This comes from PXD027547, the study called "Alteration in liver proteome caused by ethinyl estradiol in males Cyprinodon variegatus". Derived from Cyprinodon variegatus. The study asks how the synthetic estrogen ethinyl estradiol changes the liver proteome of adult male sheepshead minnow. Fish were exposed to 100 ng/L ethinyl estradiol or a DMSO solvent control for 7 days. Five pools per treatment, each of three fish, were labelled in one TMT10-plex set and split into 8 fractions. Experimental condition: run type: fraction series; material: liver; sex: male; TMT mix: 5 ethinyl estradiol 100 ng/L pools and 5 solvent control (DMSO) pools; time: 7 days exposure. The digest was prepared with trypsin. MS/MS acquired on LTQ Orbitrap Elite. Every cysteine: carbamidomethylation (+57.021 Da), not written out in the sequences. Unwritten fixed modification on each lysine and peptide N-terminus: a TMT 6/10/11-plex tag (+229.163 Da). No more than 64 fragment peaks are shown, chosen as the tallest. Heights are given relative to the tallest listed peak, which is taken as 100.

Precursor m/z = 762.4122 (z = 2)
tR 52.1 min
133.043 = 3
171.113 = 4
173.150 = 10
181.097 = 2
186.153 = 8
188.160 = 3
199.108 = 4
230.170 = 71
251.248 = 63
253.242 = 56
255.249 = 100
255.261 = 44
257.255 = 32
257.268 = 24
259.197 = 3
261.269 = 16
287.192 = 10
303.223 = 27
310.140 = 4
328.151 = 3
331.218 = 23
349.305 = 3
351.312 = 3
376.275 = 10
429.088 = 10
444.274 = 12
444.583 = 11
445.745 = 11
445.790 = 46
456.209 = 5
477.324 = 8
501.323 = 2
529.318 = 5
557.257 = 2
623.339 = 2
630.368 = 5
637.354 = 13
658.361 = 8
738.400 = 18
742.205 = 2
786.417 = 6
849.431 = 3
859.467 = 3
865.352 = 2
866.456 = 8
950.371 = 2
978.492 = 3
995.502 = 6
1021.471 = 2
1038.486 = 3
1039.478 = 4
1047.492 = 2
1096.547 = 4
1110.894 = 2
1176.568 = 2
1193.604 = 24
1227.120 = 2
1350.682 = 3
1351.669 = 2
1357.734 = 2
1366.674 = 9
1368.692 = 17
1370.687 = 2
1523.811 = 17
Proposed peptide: TPTEQTCTK - 0.99
Modifications: only the fixed ones
Calculated mass: 1522.8067 Da
Mass error: +2.1 ppm
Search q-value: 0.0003
Organism: Cyprinodon variegatus
Neutral mass: 1522.810 Da
Order not shown by the fragments: none
Fragment ions: [(133.043, "imm. C(cam)"), (230.170, "tag ion"), (303.223, "a1"), (310.140, "PTE-18 internal"), (328.151, "PTE internal"), (331.218, "b1"), (376.275, "y1"), (456.209, "PTEQ internal"), (477.324, "y2"), (501.323, "a3"), (529.318, "b3"), (557.257, "PTEQT internal"), (630.368, "a4"), (637.354, "y3"), (658.361, "b4"), (738.400, "y4"), (786.417, "b5"), (849.431, "y5-17"), (866.456, "y5"), (995.502, "y6"), (1047.492, "b7"), (1096.547, "y7"), (1176.568, "y8-17"), (1193.604, "y8"), (1523.811, "prec")]